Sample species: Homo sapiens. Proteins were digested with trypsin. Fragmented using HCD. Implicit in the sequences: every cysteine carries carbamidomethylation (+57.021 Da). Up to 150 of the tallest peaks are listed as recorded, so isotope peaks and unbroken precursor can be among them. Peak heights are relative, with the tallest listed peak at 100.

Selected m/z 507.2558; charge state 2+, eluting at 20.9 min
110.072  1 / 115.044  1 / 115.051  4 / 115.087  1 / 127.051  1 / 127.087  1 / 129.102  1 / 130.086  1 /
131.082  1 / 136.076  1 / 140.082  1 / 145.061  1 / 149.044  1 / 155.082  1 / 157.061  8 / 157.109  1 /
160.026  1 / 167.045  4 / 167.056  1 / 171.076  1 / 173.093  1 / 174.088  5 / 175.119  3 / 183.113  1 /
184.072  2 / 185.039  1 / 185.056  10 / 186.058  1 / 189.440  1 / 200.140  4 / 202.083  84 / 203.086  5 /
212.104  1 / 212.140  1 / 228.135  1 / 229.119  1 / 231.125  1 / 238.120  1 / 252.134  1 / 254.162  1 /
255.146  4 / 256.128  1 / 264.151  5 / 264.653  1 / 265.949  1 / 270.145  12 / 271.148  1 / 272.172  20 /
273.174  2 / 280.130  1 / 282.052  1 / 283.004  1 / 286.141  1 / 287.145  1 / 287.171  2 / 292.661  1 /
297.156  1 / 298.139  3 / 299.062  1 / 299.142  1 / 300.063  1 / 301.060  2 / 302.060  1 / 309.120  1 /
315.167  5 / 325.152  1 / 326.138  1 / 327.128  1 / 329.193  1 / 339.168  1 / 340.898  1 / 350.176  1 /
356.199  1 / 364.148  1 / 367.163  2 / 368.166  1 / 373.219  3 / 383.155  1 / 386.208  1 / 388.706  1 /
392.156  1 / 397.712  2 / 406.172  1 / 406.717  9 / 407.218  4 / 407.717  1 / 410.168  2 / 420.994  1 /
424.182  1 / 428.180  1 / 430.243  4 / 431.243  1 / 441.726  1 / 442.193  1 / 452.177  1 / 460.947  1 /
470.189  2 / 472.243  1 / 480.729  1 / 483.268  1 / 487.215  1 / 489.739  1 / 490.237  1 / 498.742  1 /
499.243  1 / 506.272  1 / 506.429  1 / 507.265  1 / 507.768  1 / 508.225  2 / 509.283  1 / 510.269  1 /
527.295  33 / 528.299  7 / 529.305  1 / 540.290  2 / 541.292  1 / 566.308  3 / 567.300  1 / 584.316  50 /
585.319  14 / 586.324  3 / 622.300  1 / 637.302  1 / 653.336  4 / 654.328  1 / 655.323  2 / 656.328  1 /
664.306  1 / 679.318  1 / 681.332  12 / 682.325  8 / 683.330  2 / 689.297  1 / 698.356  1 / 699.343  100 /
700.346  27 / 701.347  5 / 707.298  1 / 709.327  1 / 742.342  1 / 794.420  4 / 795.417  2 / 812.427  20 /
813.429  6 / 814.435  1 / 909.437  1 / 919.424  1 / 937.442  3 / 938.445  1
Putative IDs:
* SNIN[+0.9840]GPGTPR: 0.99
Modifications: deamidation on N4
Matched intensity: 84%
Backbone bonds with an ion: 8 of 9
Protein: Serine/threonine-protein phosphatase 4 regulatory subunit 2 (PPP4R2, Q9NY27)
Organism: Homo sapiens
What each peak is: internal GP-CO at 127.087 | internal GP at 155.082 | y1-H2O at 157.109 | a2 at 174.088 | y1 at 175.119 | b2-H2O at 184.072 | b2-NH3 at 185.056 | b2-NH3 13C at 186.058 | internal NI-CO at 200.140 | b2 at 202.083 | b2 13C at 203.086 | internal GPG at 212.104 | internal NI at 228.135 | internal IN[+0.9840] at 229.119 | internal PGT-H2O at 238.120 | y2-H2O at 254.162 | y2-NH3 at 255.146 | internal PGT at 256.128 | y5++ at 264.151 | y5++ 13C at 264.653 | y2 at 272.172 | y2 13C at 273.174 | internal IN[+0.9840]G at 286.141 | internal IN[+0.9840]G 13C at 287.145 | a3 at 287.171 | y6++ at 292.661 | b3-H2O at 297.156 | b3-NH3 at 298.139 | b3-NH3 13C at 299.142 | b3 at 315.167 | internal N[+0.9840]GPG at 327.128 | y7++ at 350.176 | y3 at 373.219 | y8-H2O++ at 397.712 | y8++ at 406.717 | y8++ 13C at 407.218 | y8++ 13C2 at 407.717 | y4 at 430.243 | y4 13C at 431.243 | b5-NH3 at 470.189 | b5 at 487.215 | prec-NH3++ at 498.742 | prec-NH3++ 13C at 499.243 | y5-H2O at 509.283 | y5-NH3 at 510.269 | y5 at 527.295 | y5 13C at 528.299 | y5 13C2 at 529.305 | y6-H2O at 566.308 | y6 at 584.316 | y6 13C at 585.319 | y6 13C2 at 586.324 | y7-H2O at 681.332 | y7 at 699.343 | y7 13C at 700.346 | y7 13C2 at 701.347 | b8 at 742.342 | y8-H2O at 794.420 | y8-H2O 13C at 795.417 | y8 at 812.427 | y8 13C at 813.429 | y8 13C2 at 814.435 | y9-NH3 at 909.437